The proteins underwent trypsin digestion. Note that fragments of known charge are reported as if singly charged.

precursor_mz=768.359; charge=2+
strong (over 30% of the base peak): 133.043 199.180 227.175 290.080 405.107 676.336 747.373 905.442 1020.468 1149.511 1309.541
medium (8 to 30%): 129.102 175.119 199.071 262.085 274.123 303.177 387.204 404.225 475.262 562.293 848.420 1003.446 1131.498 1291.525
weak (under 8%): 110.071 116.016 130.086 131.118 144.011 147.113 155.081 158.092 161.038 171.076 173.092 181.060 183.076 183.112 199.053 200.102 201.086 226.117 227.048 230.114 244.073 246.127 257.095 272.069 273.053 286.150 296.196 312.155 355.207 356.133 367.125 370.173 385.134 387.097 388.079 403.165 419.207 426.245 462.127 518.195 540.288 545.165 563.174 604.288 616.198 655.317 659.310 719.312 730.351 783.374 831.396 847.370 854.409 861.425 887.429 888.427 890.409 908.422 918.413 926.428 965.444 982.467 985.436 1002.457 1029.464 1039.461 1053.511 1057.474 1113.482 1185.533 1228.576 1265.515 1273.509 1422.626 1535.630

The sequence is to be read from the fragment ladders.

The 2+ precursor ion, m/z 768.359, has neutral mass 1534.703 Da.

y series, C-terminal end first, starting from the mass of water plus a proton (19.018):
y1 175.119: +156.101 = R
y2 303.177: +128.058 = Q
y3 404.225: +101.048 = T
y4 475.262: +71.037 = A
y5 562.293: +87.031 = S
y6 676.336: +114.043 = N
y7 747.373: +71.037 = A
y8 848.420: +101.047 = T
y9 905.442: +57.022 = G
y10 1020.468: +115.026 = D
y11 1149.511: +129.043 = E
y12 1309.541: +160.030 = C(+57.02)
y13 1422.626: +113.085 = L/I
Remaining mass between the last y ion and MH+: 113.08 = L/I

Beginning at a proton (1.007), read the b ions from the N-terminus:
b2 227.175: +226.168 = tentatively L/I + L/I
b3 387.204: +160.029 = C(+57.02)

We match the spectrum to IIC(cam)EDGTANSATQR, calculated mass 1534.705 Da. The masses do not tell L from I, so that choice is not read from the ladders.

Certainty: 99%
Ions assigned: 133.043 C(cam) immonium, 155.081 int. TA-H2O, 158.092 y1-NH3, 173.092 int. TA, 175.119 y1, 199.180 a2, 227.175 b2, 230.114 int. TQ, 246.127 int. IC(cam)-CO, 262.085 int. C(cam)E-CO, 272.069 int. C(cam)E-H2O, 274.123 int. IC(cam), 286.150 y2-NH3, 290.080 int. C(cam)E, 303.177 y2, 387.097 int. C(cam)ED-H2O, 387.204 b3, 403.165 int. IC(cam)E, 404.225 y3, 405.107 int. C(cam)ED, 462.127 int. C(cam)EDG, 475.262 y4, 562.293 y5, 659.310 y6-NH3, 676.336 y6, 730.351 y7-NH3, 747.373 y7, 831.396 y8-NH3, 848.420 y8, 887.429 y9-H2O, 905.442 y9, 1002.457 y10-H2O, 1003.446 y10-NH3, 1020.468 y10, 1131.498 y11-H2O, 1149.511 y11, 1291.525 y12-H2O, 1309.541 y12, 1422.626 y13